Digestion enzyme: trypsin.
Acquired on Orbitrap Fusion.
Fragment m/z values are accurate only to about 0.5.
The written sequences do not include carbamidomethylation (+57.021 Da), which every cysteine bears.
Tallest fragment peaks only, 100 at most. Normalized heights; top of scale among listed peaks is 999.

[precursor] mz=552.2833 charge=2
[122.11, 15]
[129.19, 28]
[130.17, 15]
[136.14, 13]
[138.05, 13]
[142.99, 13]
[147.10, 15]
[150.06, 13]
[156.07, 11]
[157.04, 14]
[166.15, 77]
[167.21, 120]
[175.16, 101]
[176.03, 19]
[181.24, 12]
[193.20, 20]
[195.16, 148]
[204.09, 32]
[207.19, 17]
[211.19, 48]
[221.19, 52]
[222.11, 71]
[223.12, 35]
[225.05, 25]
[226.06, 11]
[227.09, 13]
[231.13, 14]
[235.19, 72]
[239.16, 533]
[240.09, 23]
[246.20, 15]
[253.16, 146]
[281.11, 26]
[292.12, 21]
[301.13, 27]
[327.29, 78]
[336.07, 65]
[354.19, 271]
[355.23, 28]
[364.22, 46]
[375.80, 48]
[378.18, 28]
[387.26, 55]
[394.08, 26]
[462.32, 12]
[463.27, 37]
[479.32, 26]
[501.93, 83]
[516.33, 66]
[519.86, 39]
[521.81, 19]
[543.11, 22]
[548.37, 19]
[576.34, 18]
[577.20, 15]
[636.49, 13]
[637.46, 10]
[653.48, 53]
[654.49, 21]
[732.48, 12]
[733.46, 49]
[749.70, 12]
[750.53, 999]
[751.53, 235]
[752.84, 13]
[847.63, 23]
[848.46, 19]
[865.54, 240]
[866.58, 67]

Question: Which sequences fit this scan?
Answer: THDPHEVLR [confident]

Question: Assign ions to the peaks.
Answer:
y1 175.16
a2 211.19
b2-H2O 221.19
b2 239.16
y5^2 327.29
b3 354.19
b3 iso1 355.23
y6^2 375.80
y3 387.26
y8^2 501.93
y4 516.33
y5 653.48
y5 iso1 654.49
y6-NH3 733.46
y6 750.53
y6 iso1 751.53
y7 865.54
y7 iso1 866.58